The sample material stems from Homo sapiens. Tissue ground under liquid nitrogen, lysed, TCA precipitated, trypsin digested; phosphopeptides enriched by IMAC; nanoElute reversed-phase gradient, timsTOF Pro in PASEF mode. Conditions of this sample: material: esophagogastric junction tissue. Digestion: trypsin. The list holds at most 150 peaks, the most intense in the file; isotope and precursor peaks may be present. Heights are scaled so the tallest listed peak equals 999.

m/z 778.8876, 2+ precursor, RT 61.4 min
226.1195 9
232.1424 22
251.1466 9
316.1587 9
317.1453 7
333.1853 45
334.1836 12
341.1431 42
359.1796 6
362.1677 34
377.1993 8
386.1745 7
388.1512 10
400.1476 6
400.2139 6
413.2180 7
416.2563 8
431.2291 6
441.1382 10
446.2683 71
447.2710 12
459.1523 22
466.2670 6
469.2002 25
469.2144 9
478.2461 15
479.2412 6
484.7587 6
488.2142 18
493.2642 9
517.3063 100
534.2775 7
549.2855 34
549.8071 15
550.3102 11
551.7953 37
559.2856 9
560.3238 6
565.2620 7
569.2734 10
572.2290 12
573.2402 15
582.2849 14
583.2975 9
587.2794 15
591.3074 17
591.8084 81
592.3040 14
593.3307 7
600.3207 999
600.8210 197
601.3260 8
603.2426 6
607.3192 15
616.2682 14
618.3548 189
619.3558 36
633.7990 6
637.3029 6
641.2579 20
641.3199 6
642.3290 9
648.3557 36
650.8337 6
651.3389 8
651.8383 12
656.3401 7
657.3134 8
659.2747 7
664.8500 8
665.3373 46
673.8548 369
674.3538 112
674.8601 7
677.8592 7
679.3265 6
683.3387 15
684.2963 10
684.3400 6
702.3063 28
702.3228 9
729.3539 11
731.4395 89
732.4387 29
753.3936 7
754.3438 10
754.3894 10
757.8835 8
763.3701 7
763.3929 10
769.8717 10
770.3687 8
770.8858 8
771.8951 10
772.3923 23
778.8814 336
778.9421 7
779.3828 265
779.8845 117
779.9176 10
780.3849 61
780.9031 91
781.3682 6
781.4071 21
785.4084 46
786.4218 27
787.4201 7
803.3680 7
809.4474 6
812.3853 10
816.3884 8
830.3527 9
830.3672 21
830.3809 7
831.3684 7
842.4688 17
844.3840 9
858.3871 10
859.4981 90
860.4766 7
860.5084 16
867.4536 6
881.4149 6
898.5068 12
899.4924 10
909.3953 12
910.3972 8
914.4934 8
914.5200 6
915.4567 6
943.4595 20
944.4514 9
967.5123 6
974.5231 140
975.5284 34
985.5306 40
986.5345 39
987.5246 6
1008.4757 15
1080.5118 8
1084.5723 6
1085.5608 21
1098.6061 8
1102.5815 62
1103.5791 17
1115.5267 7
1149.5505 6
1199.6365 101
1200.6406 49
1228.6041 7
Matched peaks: 377.1993: y3; 478.2461: y4; 549.2855: y5; 648.3557: y6; 785.4084: y7; 898.5068: y8; 985.5306: y9; 493.2642: y9^2; 1098.6061: y10; 549.8071: y10^2; 607.3192: y11^2; 650.8337: y12^2; 459.1523: b4; 572.2290: b5; 659.2747: b6; 909.3953: b8; 1008.4757: b9; 967.5123: y9-18; 484.7587: y9-17^2; 642.3290: y12-17^2; 441.1382: b4-18; 641.2579: b6-18; 754.3438: b7-18; 881.4149: a8; 769.8717: precursor-18^2; 778.8814: precursor^2; 550.3102: y10^2 iso1; 651.3389: y12^2 iso1; 651.8383: y12^2 iso2; 770.3687: precursor-18^2 iso1; 779.3828: precursor^2 iso1; 779.8845: precursor^2 iso2; 780.3849: precursor^2 iso3; 910.3972: b8 iso1; 986.5345: y9 iso1
Ranking:
1. C(+39.99)ISDLSLHVATTEK (0.40)